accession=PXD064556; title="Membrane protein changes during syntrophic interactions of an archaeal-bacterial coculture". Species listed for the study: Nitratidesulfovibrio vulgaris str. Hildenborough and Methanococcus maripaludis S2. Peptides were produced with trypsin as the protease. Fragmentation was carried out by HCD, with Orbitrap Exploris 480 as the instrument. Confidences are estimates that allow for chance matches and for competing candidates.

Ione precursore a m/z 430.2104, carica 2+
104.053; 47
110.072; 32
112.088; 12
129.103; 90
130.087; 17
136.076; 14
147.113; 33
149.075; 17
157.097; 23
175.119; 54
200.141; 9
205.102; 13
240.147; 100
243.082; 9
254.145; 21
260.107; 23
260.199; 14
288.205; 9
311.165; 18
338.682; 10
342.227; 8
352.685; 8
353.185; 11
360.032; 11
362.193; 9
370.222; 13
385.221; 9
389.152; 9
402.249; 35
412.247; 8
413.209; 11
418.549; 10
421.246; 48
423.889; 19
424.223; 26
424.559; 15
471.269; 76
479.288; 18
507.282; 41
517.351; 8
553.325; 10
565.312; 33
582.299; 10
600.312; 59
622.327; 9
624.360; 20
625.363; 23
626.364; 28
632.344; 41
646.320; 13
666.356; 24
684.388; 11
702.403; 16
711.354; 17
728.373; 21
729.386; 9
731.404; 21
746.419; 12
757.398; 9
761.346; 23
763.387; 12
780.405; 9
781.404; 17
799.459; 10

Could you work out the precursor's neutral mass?
858.406 Da. Working: subtract the proton mass 1.00728 from the m/z, then multiply by 2.

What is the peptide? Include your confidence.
{"MQEPQAR": 0.95}

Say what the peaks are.
104.053	immonium M
112.088	immonium R-NH3
175.119	y1+
243.082	b2-NH3+
260.107	b2+
389.152	b3+
471.269	y4+
582.299	y5-H2O+
600.312	y5+
728.373	y6+
Probably co-isolated: VRGGHNTYNIR (3+), giving y2+ 288.205, b4+ 370.222, y3+ 402.249, b5+ 507.282, y4+ 565.312, y5+ 666.356, y6+ 780.405